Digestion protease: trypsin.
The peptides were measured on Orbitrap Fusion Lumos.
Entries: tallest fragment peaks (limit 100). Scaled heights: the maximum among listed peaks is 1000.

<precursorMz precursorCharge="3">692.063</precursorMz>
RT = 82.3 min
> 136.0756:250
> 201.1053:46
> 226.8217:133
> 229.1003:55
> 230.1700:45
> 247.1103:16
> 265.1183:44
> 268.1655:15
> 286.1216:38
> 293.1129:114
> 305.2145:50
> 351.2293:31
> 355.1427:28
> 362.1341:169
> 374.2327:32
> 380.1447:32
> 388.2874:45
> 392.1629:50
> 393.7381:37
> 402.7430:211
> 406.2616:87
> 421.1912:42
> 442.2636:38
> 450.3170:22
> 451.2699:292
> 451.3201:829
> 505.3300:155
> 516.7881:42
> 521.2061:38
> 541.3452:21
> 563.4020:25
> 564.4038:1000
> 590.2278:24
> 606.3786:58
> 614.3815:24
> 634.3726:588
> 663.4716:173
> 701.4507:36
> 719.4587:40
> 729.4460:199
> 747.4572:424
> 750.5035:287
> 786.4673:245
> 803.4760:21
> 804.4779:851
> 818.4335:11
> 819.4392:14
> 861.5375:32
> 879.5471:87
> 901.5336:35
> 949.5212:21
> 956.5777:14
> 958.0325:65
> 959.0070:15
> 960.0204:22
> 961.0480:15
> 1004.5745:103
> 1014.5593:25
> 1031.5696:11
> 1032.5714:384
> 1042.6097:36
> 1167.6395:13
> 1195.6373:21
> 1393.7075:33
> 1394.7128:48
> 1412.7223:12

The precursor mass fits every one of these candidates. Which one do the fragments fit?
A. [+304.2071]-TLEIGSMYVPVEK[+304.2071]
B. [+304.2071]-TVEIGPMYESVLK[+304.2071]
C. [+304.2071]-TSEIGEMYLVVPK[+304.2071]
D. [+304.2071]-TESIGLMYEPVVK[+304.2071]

Select B ([+304.2071]-TVEIGPMYESVLK[+304.2071]). b and y ions matched: 2 for A, 14 for B, 2 for C and 2 for D.

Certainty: very high
Annotated peaks: 136.0756 -> imm. Y, 201.1053 -> int PM-CO, 229.1003 -> int PM, 265.1183 -> int YE-CO, 268.1655 -> int IGP, 286.1216 -> int GPM, 293.1129 -> int YE, 305.2145 -> tag ion, 362.1341 -> int YES-H2O, 380.1447 -> int YES, 392.1629 -> int PMY, 406.2616 -> b1, 451.3201 -> y1, 505.3300 -> b2, 521.2061 -> int PMYE, 564.4038 -> y2, 606.3786 -> a3, 634.3726 -> b3, 663.4716 -> y3, 719.4587 -> a4, 729.4460 -> b4-H2O, 747.4572 -> b4, 750.5035 -> y4, 786.4673 -> b5-H2O, 804.4779 -> b5, 861.5375 -> y5-H2O, 879.5471 -> y5, 901.5336 -> b6, 1004.5745 -> a7, 1014.5593 -> b7-H2O, 1032.5714 -> b7, 1042.6097 -> y6, 1167.6395 -> a8, 1195.6373 -> b8, 1393.7075 -> b10-H2O, 1394.7128 -> b10-H2O M+1